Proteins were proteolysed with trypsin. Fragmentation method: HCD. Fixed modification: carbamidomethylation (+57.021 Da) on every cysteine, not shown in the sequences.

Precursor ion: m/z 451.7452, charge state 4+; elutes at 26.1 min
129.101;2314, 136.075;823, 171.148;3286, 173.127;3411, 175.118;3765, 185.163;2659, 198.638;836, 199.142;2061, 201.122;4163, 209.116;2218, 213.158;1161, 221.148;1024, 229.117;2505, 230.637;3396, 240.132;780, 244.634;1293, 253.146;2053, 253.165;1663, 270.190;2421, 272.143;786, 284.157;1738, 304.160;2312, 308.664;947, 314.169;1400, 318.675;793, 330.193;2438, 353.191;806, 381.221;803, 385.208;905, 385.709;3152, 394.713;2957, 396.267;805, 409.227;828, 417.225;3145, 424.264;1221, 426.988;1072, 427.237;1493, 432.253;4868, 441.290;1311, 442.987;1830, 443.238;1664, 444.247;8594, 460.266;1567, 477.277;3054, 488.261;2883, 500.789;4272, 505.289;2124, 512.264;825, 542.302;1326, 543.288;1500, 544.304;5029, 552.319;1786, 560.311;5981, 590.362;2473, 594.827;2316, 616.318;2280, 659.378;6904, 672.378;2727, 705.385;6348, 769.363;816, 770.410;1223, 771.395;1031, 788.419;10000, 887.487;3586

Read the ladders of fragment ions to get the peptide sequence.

Neutral mass 1802.952 Da (precursor m/z 451.7452, 4+).

y-ion series, C-terminus onward, starting at 19.018 (water plus a proton):
y1 175.118: +156.100 = R
y2 304.160: +129.042 = E
y3 432.253: +128.093 = K
y4 560.311: +128.058 = Q
y5 659.378: +99.067 = V
y6 788.419: +129.041 = E
y7 887.487: +99.068 = V
Going from the last y ion to the whole peptide (MH+): 916.47 = a gap, not read here

Series: b; read from: N-terminus; start: a proton (1.007):
b2 270.190: +269.183 = a gap (could be L/I + R, in either order)
b3 417.225: +147.035 = M(+15.99)
b4 488.261: +71.036 = A
b5 616.318: +128.057 = Q

Across the two ladders, b 616.318 to the complement of y 887.487: 301.16 = a gap, not read here

From these steps alone: [gap 269.183]M(+15.99)AQ[gap 301.16]VEVQKER.

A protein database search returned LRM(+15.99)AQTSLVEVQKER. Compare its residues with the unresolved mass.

LR weighs 269.185, for the gap of 269.183.
TSL weighs 301.164, for the gap of 301.16.
Calculated mass 1802.967 Da; observed 1802.952 Da.

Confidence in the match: 99%
Fragment ions: [(173.127, "SL-CO internal"), (175.118, "y1"), (185.163, "LV-CO internal"), (201.122, "SL internal"), (209.116, "b3 2+"), (213.158, "LV internal"), (229.117, "VE internal"), (244.634, "b4 2+"), (253.165, "b2-NH3"), (270.190, "b2"), (272.143, "y4-NH3 2+"), (304.160, "y2"), (308.664, "b5 2+"), (330.193, "y5 2+"), (385.709, "y6-H2O 2+"), (394.713, "y6 2+"), (417.225, "b3"), (424.264, "b4-CH4SO"), (432.253, "y3"), (444.247, "y7 2+"), (460.266, "a4"), (488.261, "b4"), (500.789, "y8 2+"), (512.264, "y13 3+"), (542.302, "y4-H2O"), (543.288, "y4-NH3"), (544.304, "y9 2+"), (552.319, "b5-CH4SO"), (560.311, "y4"), (594.827, "y10 2+"), (616.318, "b5"), (659.378, "y5"), (770.410, "y6-H2O"), (771.395, "y6-NH3"), (788.419, "y6"), (887.487, "y7")]